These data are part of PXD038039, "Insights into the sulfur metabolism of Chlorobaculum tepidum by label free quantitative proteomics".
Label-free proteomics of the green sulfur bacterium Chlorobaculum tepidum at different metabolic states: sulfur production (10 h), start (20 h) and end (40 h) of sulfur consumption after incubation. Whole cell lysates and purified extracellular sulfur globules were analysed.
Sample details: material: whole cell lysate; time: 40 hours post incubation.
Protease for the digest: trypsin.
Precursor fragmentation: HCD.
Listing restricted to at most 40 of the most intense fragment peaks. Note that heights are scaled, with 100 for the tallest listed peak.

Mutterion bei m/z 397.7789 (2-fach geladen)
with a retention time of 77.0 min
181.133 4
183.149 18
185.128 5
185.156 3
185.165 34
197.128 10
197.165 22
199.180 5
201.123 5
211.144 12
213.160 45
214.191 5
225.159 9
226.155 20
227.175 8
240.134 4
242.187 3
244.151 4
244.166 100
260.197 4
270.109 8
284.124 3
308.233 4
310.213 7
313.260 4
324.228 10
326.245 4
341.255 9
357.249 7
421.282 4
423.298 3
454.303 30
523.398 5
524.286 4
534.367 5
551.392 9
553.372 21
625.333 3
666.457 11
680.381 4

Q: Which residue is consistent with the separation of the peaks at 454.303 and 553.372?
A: Observed 99.069, residue mass 99.068, matched to valine (V).

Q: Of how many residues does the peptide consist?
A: 7 residues long.

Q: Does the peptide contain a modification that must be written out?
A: None to report.

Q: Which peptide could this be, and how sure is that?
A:
* KIVPLPK - confident, 99%

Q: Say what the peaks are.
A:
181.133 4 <unassigned>
183.149 18 <unassigned>
185.128 5 <unassigned>
185.156 3 <unassigned>
185.165 34 <internal-IV-CO>
197.128 10 <internal-VP>
197.165 22 <unassigned>
199.180 5 <unassigned>
201.123 5 <unassigned>
211.144 12 <b4-NH3++>
213.160 45 <internal-IV>
214.191 5 <a2>
225.159 9 <b2-NH3>
226.155 20 <y2-H2O>
227.175 8 <unassigned>
240.134 4 <unassigned>
242.187 3 <b2>
244.151 4 <unassigned>
244.166 100 <y2>
260.197 4 <unassigned>
270.109 8 <unassigned>
284.124 3 <unassigned>
308.233 4 <unassigned>
310.213 7 <internal-IVP>
313.260 4 <a3>
324.228 10 <b3-NH3>
326.245 4 <unassigned>
341.255 9 <b3>
357.249 7 <y3>
421.282 4 <b4-NH3>
423.298 3 <internal-IVPL>
454.303 30 <y4>
523.398 5 <a5>
524.286 4 <unassigned>
534.367 5 <b5-NH3>
551.392 9 <b5>
553.372 21 <y5>
625.333 3 <unassigned>
666.457 11 <y6>
680.381 4 <unassigned>